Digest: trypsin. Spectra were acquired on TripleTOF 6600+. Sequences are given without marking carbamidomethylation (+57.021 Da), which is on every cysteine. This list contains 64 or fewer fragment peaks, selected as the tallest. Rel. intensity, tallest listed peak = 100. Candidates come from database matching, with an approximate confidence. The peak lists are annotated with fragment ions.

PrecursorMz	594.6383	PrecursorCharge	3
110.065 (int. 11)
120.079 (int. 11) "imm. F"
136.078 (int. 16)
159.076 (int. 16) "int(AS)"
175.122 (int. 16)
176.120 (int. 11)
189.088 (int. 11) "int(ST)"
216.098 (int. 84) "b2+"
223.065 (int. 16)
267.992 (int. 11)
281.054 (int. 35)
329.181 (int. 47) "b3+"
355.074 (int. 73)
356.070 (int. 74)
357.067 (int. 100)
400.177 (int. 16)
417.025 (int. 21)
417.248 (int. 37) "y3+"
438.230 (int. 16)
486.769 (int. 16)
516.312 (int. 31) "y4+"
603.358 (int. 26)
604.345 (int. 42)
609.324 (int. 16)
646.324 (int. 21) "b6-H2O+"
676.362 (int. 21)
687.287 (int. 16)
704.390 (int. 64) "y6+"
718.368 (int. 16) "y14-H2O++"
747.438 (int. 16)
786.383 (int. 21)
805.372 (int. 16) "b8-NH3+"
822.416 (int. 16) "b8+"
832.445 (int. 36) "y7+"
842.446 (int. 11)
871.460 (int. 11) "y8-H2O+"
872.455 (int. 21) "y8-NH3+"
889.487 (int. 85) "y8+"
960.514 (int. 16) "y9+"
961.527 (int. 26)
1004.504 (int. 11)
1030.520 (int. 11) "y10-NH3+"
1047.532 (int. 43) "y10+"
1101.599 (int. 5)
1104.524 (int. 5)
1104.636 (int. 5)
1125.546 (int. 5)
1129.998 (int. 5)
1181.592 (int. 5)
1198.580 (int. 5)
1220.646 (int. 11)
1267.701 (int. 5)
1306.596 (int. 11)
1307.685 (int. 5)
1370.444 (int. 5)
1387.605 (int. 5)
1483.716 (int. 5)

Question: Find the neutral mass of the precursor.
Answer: In daltons, 1780.893, from (m/z − 1.00728) × 3.

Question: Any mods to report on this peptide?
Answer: No reportable modification.

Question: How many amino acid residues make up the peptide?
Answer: It contains 17 residues.

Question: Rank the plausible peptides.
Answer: SQIFSTASAGQTSVEIR
Confidence: 0.99

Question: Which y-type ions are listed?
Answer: y3, y4, y6, y7, y8, y9 and y10.

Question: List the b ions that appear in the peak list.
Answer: b2, b3 and b8.

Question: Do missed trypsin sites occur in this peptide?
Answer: Missed cleavages: none.